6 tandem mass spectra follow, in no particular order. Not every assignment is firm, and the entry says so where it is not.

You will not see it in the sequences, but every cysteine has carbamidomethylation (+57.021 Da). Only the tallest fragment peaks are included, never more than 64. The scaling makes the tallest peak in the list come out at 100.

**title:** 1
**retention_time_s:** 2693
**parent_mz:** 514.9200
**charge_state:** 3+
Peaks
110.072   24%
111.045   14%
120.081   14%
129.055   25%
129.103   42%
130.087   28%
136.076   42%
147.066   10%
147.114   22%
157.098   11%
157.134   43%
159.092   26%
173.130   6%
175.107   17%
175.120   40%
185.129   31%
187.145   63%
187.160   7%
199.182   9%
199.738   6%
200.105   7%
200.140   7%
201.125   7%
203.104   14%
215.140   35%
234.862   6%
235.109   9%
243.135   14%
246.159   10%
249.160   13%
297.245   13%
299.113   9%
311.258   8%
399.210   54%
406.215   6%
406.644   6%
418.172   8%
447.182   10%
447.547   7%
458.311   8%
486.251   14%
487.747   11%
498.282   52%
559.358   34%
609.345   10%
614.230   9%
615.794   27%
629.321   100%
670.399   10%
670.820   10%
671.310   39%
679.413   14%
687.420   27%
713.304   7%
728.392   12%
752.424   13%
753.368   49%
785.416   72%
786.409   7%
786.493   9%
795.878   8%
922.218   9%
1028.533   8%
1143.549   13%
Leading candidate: LAQSN(deam)GWGVMVSHR
Confidence: 0.90
Formula: C66H103N21O20S | Source protein: Beta-enolase (ENO3, P13929) | Taxon: Homo sapiens | Measured neutral mass: 1541.738 Da
What each peak is:
110.072 → H immonium
129.103 → int. GV-CO
157.098 → int. GV
157.134 → a2
159.092 → W immonium
175.120 → y1
185.129 → b2
200.105 → int. AQ
399.210 → y3
486.251 → y8(2+)
498.282 → y4
615.794 → y11(2+)
629.321 → y5
670.820 → y12-H2O(2+)
671.310 → y12-NH3(2+)
728.392 → y6
785.416 → y7
1143.549 → y10

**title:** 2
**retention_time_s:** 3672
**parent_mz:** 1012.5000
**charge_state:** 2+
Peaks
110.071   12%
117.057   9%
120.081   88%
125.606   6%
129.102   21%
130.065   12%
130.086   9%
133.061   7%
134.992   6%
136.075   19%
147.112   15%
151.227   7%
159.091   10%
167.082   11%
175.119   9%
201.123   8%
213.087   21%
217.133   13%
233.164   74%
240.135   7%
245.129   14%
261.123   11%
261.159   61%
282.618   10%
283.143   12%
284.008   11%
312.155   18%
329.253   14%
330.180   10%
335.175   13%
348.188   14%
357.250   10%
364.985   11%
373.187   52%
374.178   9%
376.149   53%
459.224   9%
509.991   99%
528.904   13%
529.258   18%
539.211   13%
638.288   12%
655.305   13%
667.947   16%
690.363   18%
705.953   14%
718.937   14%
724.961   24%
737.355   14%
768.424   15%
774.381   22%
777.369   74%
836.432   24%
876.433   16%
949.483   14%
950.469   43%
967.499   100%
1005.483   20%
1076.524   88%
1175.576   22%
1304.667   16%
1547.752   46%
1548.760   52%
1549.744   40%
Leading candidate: FLSQ(deam)PFQVAEVFTGHMGK
Confidence: 0.95
Formula: C94H138N22O26S | Source protein: ATP synthase F(1) complex subunit beta, mitochondrial (ATP5F1B, P06576) | Taxon: Homo sapiens | Measured neutral mass: 2022.985 Da
What each peak is:
110.071 → H immonium
120.081 → F immonium
129.102 → y1-H2O
130.086 → y1-NH3
147.112 → y1
233.164 → a2
261.159 → b2
330.180 → b3-H2O
335.175 → y3
348.188 → b3
373.187 → int. PFQ
459.224 → b4-H2O
529.258 → y5
774.381 → y14(2+)
777.369 → y7
876.433 → y8
1005.483 → y9
1076.524 → y10
1175.576 → y11
1547.752 → y14
1548.760 → y14 13C

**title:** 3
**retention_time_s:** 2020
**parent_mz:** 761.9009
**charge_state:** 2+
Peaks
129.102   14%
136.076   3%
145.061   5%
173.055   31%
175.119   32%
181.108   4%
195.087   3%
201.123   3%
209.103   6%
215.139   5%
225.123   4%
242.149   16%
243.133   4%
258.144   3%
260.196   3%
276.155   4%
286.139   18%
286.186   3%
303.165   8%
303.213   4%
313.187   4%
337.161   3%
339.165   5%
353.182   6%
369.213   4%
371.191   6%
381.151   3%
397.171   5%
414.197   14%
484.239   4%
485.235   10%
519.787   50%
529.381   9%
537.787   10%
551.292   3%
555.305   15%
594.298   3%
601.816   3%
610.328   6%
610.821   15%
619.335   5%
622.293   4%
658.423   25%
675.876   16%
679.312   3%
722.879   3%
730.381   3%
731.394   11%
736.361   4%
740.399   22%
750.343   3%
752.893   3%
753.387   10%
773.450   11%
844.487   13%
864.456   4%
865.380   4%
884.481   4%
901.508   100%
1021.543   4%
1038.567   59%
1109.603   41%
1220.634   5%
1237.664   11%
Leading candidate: (carb)-ELQAHGADELLKR
Confidence: 0.99
Formula: C64H107N21O22 | Source protein: Actin-related protein 2/3 complex subunit 2 (ARPC2, O15144) | Taxon: Homo sapiens | Measured neutral mass: 1521.787 Da
What each peak is:
145.061 → a1
173.055 → b1
175.119 → y1
181.108 → int. AH-CO
195.087 → int. HG
209.103 → int. AH
215.139 → int. EL-CO
225.123 → int. EL-H2O
242.149 → int. LQ
243.133 → int. EL
258.144 → a2
286.139 → b2
286.186 → y2-NH3
303.213 → y2
313.187 → int. LQA
337.161 → int. QAH
381.151 → int. HGAD
397.171 → b3-NH3
414.197 → b3
485.235 → b4
519.787 → y9(2+)
529.381 → y4
555.305 → y10(2+)
594.298 → a5
610.328 → y11-H2O(2+)
610.821 → y11-NH3(2+)
619.335 → y11(2+)
622.293 → b5
658.423 → y5
675.876 → y12(2+)
679.312 → b6
752.893 → p-H2O(2+)
753.387 → p-NH3(2+)
773.450 → y6
844.487 → y7
865.380 → b8
884.481 → y8-NH3
901.508 → y8
1021.543 → y9-NH3
1038.567 → y9
1109.603 → y10
1220.634 → y11-NH3
1237.664 → y11

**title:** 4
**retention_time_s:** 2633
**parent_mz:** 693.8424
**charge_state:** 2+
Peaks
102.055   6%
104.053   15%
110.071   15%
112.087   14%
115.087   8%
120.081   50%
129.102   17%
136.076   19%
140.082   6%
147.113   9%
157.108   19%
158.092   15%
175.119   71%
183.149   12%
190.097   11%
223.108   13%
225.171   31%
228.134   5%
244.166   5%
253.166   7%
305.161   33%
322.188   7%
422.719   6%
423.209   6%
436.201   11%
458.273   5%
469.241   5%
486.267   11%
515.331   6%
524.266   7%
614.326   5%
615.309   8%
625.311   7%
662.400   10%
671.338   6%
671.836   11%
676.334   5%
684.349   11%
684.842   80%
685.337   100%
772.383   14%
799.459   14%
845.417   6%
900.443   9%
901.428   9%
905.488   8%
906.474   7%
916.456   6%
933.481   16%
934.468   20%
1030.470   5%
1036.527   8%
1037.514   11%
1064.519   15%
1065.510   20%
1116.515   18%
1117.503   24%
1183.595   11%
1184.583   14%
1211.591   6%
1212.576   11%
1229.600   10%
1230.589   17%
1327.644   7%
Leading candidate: RISEQ(deam)FTAMFR
Confidence: 0.98
Formula: C61H95N17O18S | Measured neutral mass: 1385.670 Da
What each peak is:
102.055 → E immonium
104.053 → M immonium
112.087 → R-NH3 immonium
120.081 → F immonium
157.108 → y1-H2O
158.092 → y1-NH3
175.119 → y1
253.166 → b2-NH3
305.161 → y2-NH3
322.188 → y2
423.209 → b7-H2O(2+)
436.201 → y3-NH3
458.273 → a4
469.241 → b4-NH3
486.267 → b4
524.266 → y4
615.309 → b5
625.311 → y5
684.842 → p-H2O(2+)
685.337 → p-NH3(2+)
772.383 → y6
845.417 → b7-H2O
901.428 → y7
906.474 → a8
916.456 → b8-H2O
934.468 → b8
1030.470 → y8
1037.514 → a9
1065.510 → b9
1117.503 → y9
1184.583 → a10
1212.576 → b10
1230.589 → y10

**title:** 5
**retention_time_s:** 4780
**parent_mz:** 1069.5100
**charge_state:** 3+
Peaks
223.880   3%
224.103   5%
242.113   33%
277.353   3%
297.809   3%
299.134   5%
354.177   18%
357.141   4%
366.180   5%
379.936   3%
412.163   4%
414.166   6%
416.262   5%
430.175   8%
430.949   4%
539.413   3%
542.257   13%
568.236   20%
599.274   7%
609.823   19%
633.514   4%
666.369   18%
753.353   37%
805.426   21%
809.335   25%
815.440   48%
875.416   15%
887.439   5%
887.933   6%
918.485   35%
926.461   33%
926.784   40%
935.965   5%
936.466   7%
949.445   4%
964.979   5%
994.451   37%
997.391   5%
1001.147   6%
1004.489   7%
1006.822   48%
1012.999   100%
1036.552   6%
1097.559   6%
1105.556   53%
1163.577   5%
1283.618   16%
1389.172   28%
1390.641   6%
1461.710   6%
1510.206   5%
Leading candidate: GMPGSPGGPGSDGKPGPPGSQGESGRPGPPGPSGPR
Confidence: 0.60
Measured neutral mass: 3205.508 Da
What each peak is:
224.103 → int. PGS-H2O
242.113 → int. PGS
299.134 → int. GSPG
357.141 → int. PGSD
366.180 → int. PGGPG
412.163 → b5-H2O
430.175 → b5
542.257 → int. PGSDGK
609.823 → y13(2+)
887.439 → y19(2+)
887.933 → y19(2+) 13C
918.485 → y10
935.965 → y20(2+)
936.466 → y20(2+) 13C
997.391 → b12
1004.489 → y22-NH3(2+)
1006.822 → y34(3+)
1012.999 → y22(2+)
1105.556 → y24(2+)
1283.618 → y28(2+)
1389.172 → y31(2+)

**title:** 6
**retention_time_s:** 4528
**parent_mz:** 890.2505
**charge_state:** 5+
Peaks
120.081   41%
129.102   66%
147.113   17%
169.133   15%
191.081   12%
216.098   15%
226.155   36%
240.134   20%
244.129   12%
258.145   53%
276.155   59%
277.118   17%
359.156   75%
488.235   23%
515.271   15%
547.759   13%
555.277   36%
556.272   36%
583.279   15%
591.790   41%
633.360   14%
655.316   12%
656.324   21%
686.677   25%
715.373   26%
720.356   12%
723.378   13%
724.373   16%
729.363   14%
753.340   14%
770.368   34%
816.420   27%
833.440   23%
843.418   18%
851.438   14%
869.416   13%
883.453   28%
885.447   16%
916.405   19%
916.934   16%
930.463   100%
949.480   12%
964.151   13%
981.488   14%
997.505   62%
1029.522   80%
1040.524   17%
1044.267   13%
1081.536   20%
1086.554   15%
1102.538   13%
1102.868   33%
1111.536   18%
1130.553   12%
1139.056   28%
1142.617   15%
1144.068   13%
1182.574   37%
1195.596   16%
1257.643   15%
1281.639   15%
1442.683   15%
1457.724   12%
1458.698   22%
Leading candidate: KDDPVTNLNNAFEVAEKYLDIPKM(ox)LDAEDIVNTARPDEK
Confidence: 0.99
Formula: C193H308N50O68S | Source protein: Alpha-actinin-4 (ACTN4, O43707) | Taxon: Homo sapiens | Measured neutral mass: 4446.216 Da
What each peak is:
120.081 → F immonium
129.102 → y1-H2O
147.113 → y1
216.098 → int. TN
226.155 → int. PK
244.129 → b2
258.145 → y2-H2O
276.155 → y2
277.118 → int. FE
359.156 → b3
488.235 → y4
515.271 → y9(2+)
547.759 → b10-NH3(2+)
555.277 → b5
556.272 → b10(2+)
583.279 → b11-NH3(2+)
591.790 → b11(2+)
656.324 → b6
686.677 → y18(3+)
715.373 → y6
720.356 → y13-H2O(2+)
724.373 → y19(3+)
729.363 → y13(2+)
753.340 → b7-NH3
770.368 → b7
816.420 → y7
843.418 → y15(2+)
883.453 → b8
916.934 → y16(2+)
930.463 → y8
964.151 → y25(3+)
1029.522 → y9
1081.536 → b19(2+)
1102.538 → b29(3+)
1102.868 → b29(3+) 13C
1111.536 → b10
1139.056 → b20(2+)
1142.617 → y10
1182.574 → b11
1195.596 → b21(2+)
1257.643 → y11
1281.639 → y22(2+)
1457.724 → y13

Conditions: Species sampled: Homo sapiens. The digest was prepared with trypsin. Method used for fragmentation: HCD.